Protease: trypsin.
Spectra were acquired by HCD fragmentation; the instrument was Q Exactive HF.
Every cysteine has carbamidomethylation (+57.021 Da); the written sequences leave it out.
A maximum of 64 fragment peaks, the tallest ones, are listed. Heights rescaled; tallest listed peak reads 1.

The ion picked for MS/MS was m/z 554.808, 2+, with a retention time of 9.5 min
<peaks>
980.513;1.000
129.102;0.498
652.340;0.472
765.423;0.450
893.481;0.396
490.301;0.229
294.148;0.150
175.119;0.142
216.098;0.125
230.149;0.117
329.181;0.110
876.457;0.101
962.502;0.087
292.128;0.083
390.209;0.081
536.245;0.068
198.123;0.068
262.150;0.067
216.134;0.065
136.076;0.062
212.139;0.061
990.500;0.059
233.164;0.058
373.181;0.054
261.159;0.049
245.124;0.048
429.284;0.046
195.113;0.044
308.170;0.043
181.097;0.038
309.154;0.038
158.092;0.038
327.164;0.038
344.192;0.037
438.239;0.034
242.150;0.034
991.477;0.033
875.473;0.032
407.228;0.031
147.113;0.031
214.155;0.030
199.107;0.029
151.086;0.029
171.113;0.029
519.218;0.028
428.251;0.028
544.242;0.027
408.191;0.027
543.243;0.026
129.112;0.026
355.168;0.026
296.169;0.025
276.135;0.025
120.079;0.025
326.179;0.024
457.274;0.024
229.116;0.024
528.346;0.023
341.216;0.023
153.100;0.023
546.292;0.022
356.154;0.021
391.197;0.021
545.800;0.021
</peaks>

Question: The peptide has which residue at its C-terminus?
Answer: Residue: arginine (R).

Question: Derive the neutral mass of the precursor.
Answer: It is 1107.601 Da, since (m/z − 1.00728) × 2 gives that value.

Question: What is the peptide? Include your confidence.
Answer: {"KSQLVYQSR": 0.99}

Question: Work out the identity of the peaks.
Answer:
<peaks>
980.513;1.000 [y8]
129.102;0.498 [unknown]
652.340;0.472 [y5]
765.423;0.450 [y6]
893.481;0.396 [y7]
490.301;0.229 [unknown]
294.148;0.150 [unknown]
175.119;0.142 [y1]
216.098;0.125 [internal-SQ]
230.149;0.117 [unknown]
329.181;0.110 [internal-SQL]
876.457;0.101 [y7-NH3]
962.502;0.087 [y8-H2O]
292.128;0.083 [internal-YQ]
390.209;0.081 [y3]
536.245;0.068 [y4-NH3]
198.123;0.068 [b2-H2O]
262.150;0.067 [y2]
216.134;0.065 [b2]
136.076;0.062 [Imm-Y]
212.139;0.061 [unknown]
990.500;0.059 [unknown]
233.164;0.058 [unknown]
373.181;0.054 [y3-NH3]
261.159;0.049 [unknown]
245.124;0.048 [y2-NH3]
429.284;0.046 [a4]
195.113;0.044 [unknown]
308.170;0.043 [unknown]
181.097;0.038 [unknown]
309.154;0.038 [unknown]
158.092;0.038 [y1-NH3]
327.164;0.038 [b3-NH3]
344.192;0.037 [b3]
438.239;0.034 [y7-H2O++]
242.150;0.034 [internal-QL]
991.477;0.033 [unknown]
875.473;0.032 [y7-H2O]
407.228;0.031 [unknown]
147.113;0.031 [unknown]
214.155;0.030 [internal-QL-CO]
199.107;0.029 [b2-NH3]
151.086;0.029 [unknown]
171.113;0.029 [unknown]
519.218;0.028 [unknown]
428.251;0.028 [internal-SQLV]
544.242;0.027 [unknown]
408.191;0.027 [unknown]
543.243;0.026 [unknown]
129.112;0.026 [Imm-R]
355.168;0.026 [unknown]
296.169;0.025 [unknown]
276.135;0.025 [unknown]
120.079;0.025 [unknown]
326.179;0.024 [b3-H2O]
457.274;0.024 [b4]
229.116;0.024 [unknown]
528.346;0.023 [unknown]
341.216;0.023 [internal-QLV]
153.100;0.023 [unknown]
546.292;0.022 [parent-NH3++]
356.154;0.021 [unknown]
391.197;0.021 [internal-VYQ]
545.800;0.021 [parent-H2O++]
</peaks>

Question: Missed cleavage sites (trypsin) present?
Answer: Missed cleavage count: 1; located after K1.

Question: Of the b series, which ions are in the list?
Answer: b2, b3 and b4.

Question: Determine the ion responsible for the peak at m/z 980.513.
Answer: m/z 980.513 = y8; the last 8 residues (SQLVYQSR), charge 1+.

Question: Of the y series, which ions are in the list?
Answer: y1, y2, y3, y5, y6, y7 and y8.